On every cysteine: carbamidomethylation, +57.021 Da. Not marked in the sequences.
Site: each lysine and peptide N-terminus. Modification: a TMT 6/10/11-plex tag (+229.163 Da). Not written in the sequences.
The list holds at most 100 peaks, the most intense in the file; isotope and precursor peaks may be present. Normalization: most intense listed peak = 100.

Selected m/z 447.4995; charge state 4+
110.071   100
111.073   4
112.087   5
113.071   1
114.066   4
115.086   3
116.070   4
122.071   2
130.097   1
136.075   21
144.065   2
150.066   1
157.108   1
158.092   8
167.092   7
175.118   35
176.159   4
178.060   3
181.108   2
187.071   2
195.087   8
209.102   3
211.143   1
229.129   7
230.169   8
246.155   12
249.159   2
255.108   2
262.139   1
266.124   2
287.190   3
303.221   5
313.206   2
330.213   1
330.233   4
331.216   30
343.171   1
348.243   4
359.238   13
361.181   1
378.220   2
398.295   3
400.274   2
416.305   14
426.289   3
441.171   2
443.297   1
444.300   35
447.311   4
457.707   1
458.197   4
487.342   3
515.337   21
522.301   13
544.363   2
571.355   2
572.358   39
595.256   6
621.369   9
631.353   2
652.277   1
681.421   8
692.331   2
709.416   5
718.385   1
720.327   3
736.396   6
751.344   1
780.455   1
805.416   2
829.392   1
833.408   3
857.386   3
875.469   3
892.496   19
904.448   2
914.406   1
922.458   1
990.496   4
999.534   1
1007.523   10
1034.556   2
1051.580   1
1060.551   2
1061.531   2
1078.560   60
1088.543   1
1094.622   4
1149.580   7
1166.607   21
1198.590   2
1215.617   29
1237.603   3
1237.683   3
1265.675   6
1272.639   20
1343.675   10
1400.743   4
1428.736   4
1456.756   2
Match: TIAGHADRDVYIAR (confident, 99%)
Calculated mass: 1785.9689 Da | Bond coverage: 13 of 13 | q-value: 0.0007 | Neutral mass: 1785.969 Da | Peptide ends: one end was not made by the enzyme | Order taken from the database: none
Marked peaks: 110.07 = immonium H, 111.07 = immonium H isotope, 112.09 = immonium R-NH3, 136.08 = immonium Y, 157.11 = y1-H2O, 158.09 = y1-NH3, 167.09 = int. GH-CO, 175.12 = y1, 181.11 = int. HA-CO, 187.07 = int. AD, 195.09 = int. GH, 209.10 = int. HA, 229.13 = y2-NH3, 230.17 = whole tag, 246.16 = y2, 266.12 = int. AGH, 303.22 = a1, 331.22 = b1, 343.17 = int. ADR, 359.24 = y3, 416.31 = a2, 426.29 = b2-H2O, 444.30 = b2, 458.20 = int. ADRD, 487.34 = a3, 515.34 = b3, 522.30 = y4, 544.36 = a4, 572.36 = b4, 621.37 = y5, 681.42 = a5, 709.42 = b5, 718.39 = y6-H2O, 736.40 = y6, 780.46 = b6, 875.47 = y7-NH3, 892.50 = y7, 990.50 = y8-NH3, 1007.52 = y8, 1034.56 = b8-NH3, 1051.58 = b8, 1060.55 = y9-H2O, 1061.53 = y9-NH3, 1078.56 = y9, 1149.58 = b9-NH3, 1166.61 = b9, 1198.59 = y10-NH3, 1215.62 = y10, 1237.68 = a10, 1265.68 = b10, 1272.64 = y11, 1343.68 = y12, 1400.74 = a11, 1428.74 = b11, 1456.76 = y13

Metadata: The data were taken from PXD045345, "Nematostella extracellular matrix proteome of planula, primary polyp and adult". The material is from Nematostella vectensis. Sample details: material: decellularized mesoglea (extracellular matrix). The sample was digested using trypsin. Instrument | Q Exactive.